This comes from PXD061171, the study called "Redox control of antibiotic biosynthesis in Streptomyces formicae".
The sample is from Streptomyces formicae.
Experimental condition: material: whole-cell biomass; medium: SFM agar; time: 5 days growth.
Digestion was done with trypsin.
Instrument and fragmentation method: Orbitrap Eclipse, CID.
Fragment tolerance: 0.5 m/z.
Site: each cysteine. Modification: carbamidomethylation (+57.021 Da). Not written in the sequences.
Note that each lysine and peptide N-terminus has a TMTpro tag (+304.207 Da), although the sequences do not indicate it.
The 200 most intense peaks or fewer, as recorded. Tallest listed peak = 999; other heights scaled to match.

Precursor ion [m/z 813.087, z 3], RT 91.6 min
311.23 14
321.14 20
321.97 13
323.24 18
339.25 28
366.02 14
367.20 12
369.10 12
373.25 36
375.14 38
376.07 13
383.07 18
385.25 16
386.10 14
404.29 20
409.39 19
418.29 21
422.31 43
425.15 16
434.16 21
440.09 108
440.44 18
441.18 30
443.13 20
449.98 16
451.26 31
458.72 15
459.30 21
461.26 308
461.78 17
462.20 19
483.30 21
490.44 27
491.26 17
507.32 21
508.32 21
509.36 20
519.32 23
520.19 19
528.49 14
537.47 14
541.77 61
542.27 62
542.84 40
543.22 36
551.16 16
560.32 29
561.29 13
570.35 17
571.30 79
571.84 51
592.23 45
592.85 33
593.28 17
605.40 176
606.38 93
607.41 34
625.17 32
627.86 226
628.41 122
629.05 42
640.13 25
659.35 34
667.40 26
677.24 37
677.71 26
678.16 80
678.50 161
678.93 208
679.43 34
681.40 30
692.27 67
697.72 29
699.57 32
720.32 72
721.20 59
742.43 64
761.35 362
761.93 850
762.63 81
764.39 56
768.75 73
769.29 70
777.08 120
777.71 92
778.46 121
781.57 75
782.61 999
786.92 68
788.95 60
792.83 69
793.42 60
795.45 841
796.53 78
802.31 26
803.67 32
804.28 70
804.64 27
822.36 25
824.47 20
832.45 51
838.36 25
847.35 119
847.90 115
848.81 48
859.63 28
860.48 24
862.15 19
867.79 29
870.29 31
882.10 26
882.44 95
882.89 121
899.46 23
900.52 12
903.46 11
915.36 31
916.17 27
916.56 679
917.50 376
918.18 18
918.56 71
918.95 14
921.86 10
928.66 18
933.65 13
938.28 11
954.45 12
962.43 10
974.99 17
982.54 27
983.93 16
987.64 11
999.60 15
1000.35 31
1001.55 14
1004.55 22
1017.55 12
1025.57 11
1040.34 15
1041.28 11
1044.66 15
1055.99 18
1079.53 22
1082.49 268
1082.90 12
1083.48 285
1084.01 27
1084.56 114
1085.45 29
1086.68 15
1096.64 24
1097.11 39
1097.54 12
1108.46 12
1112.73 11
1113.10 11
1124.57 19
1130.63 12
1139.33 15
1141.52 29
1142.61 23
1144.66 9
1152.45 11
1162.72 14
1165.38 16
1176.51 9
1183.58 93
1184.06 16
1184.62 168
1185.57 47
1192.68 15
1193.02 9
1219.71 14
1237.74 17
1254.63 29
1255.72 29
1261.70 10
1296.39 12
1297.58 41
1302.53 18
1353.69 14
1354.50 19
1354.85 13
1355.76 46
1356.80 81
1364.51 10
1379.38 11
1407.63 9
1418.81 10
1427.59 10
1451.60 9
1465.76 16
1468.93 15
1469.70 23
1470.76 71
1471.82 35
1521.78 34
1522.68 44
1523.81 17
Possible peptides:
- VDNSPVPAGITPDFYAGWAR, probability 0.90
Formula: C106[13C]7H166N26[15N]2O32
Share of listed intensity explained: 23%
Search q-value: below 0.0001
Source protein: Flagellar hook-length control protein FliK (KY5_7610, A0A291QM47)
Residues: 80-99
Precursor neutral mass: 2436.239 Da
Residues whose order the peaks leave open: N3-S4, P5-V6, P7-G9, P12-D13, F14-Y15, A16-R20
Assignments:
- 916.56: b6
- 917.50: b6 13C
- 761.35: y14^2
- 1082.49: y9
- 627.86: b10^2
- 605.40: a3
- 678.50: b11^2
- 1183.58: y10
- 720.32: b4
- 1355.76: b11
- 1521.78: y14
- 870.29: y7
- 1254.63: b10
- 1255.72: b10 13C
- 560.32: y5
- 1141.52: b9
- 1142.61: b9 13C
- 519.32: b2
- 404.29: b1
- 561.29: y5 13C